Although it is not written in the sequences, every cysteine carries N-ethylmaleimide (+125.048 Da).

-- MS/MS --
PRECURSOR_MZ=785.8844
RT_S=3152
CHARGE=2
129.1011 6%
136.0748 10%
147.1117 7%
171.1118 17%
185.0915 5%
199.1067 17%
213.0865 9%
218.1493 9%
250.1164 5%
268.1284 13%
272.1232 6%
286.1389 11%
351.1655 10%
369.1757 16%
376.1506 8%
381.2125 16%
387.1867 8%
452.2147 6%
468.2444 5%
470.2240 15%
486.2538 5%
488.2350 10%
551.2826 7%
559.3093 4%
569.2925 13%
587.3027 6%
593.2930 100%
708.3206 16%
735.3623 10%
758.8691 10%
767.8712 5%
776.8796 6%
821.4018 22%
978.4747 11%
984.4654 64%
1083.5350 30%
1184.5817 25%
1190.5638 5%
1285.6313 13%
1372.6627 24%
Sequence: TPSTTVYLDPDYAK 99%
Mods: none
Calculated mass: 1569.7563 Da
Backbone bonds with an ion: 12 of 13
Precursor neutral mass: 1569.754 Da
Identified fragments: {"y1-18": 129.1011, "imm Y": 136.0748, "y1": 147.1117, "a2": 171.1118, "internal PS": 185.0915, "b2": 199.1067, "internal DP": 213.0865, "y2": 218.1493, "b3-18": 268.1284, "b3": 286.1389, "b4-18": 369.1757, "internal PDY": 376.1506, "y3": 381.2125, "b4": 387.1867, "b5-18": 470.2240, "internal PSTTV": 486.2538, "b5": 488.2350, "a6": 559.3093, "b6-18": 569.2925, "b6": 587.3027, "y5": 593.2930, "y6": 708.3206, "y13^2": 735.3623, "p-18^2": 776.8796, "y7": 821.4018, "b9": 978.4747, "y8": 984.4654, "y9": 1083.5350, "y10": 1184.5817, "b11": 1190.5638, "y11": 1285.6313, "y12": 1372.6627}

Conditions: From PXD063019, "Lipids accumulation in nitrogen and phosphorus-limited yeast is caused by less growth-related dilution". Organisms in this study: Yarrowia lipolytica and Rhodotorula toruloides. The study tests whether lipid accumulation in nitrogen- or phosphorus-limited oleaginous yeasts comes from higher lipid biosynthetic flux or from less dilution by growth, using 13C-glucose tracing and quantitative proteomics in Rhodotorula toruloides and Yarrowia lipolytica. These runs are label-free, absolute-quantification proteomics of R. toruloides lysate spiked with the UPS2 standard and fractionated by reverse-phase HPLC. Proteins were subjected to digestion with trypsin. Spectra were acquired by HCD fragmentation.